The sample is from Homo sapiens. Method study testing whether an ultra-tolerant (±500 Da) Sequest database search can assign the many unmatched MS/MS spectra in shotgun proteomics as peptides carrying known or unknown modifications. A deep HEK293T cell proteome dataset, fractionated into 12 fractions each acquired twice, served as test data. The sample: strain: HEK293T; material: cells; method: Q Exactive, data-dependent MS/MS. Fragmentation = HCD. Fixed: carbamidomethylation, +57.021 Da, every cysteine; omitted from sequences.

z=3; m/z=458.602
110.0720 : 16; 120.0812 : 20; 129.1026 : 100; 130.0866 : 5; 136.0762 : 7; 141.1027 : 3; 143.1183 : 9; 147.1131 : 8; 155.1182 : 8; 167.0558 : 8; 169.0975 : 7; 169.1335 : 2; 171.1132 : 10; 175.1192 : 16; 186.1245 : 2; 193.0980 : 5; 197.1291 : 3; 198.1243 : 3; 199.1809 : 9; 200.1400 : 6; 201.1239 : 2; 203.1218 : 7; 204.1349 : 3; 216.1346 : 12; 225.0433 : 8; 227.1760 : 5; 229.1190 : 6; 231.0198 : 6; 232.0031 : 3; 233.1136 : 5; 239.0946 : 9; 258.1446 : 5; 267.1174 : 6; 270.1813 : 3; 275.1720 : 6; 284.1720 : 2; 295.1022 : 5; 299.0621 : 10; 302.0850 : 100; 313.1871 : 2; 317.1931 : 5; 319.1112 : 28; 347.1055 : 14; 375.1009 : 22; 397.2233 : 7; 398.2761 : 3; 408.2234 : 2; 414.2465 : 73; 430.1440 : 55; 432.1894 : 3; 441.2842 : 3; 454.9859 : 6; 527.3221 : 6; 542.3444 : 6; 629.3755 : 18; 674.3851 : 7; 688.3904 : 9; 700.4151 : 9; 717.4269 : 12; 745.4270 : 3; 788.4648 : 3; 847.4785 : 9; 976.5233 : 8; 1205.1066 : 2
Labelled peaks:
ion	m/z
y1+ +R	175.1192
y3+ +AA	317.1931
y4+ +P	414.2465
y5+ +K	542.3444
y6+ +S	629.3755
y7+ +A	700.4151
y8+ +F	847.4785
y9+ +E	976.5233
b2+ +KG	186.1245
b4+ +IV	398.2761
b5+ +E	527.3221
b6+ +F	674.3851
b7+ +A	745.4270
y4-NH3+	397.2233
b2-NH3+	169.0975
b3-H2O++	141.1027
b8-NH3++	408.2234
a7+	717.4269
int(GIV)	270.1813
int(SKP)	313.1871
immonium F	120.0812
Best hit: KGIVEFASKPAAR, 99%
Molecular formula: C62H104N18O17; Theoretical neutral mass: 1372.7827 Da; Matched intensity: 29%; From protein: Splicing factor, proline- and glutamine-rich (SFPQ, P23246); Taxon: Homo sapiens; Residues the ladder does not order: K1-G2, I3-V4